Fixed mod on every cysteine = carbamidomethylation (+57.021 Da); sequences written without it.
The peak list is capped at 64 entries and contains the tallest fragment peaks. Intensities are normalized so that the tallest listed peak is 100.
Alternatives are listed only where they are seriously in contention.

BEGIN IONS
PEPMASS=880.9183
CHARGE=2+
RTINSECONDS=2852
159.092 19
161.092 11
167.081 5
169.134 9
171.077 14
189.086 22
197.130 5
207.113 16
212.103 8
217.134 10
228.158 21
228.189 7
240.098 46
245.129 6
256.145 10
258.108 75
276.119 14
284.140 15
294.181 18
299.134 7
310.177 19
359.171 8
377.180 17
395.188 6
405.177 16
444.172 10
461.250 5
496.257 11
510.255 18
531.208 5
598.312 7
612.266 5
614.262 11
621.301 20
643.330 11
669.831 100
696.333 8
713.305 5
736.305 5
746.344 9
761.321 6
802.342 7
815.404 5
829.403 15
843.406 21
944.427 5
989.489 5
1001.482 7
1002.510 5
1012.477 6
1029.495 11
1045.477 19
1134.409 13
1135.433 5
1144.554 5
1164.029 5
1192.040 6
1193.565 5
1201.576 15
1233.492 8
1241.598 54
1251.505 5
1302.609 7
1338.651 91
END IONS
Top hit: STSFPPVTDWFWYK
Estimated confidence: 99%
Precursor mass error: -1.5 ppm | Intensity explained: 62% | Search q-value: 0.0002 | Measured neutral mass: 1759.822 Da
Marked peaks: 310.177 y2; 496.257 y3; 643.330 y4; 829.403 y5; 944.427 y6; 1045.477 y7; 1144.554 y8; 1241.598 y9; 621.301 y9²⁺; 1338.651 y10; 669.831 y10²⁺; 189.086 b2; 276.119 b3; 171.077 b2-H2O; 258.108 b3-H2O; 405.177 b4-H2O; 161.092 a2; 169.134 internal PV-CO; 197.130 internal PV; 217.134 internal FP-CO; 245.129 internal FP; 294.181 internal PPV; 510.255 internal PPVTD; 696.333 internal PPVTDW; 159.092 immonium W

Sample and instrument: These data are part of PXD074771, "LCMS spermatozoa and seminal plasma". Sample: Equus caballus. Conditions of this sample: material: seminal plasma. The sample was digested using trypsin. The instrument was Q Exactive HF, and the fragmentation method was HCD.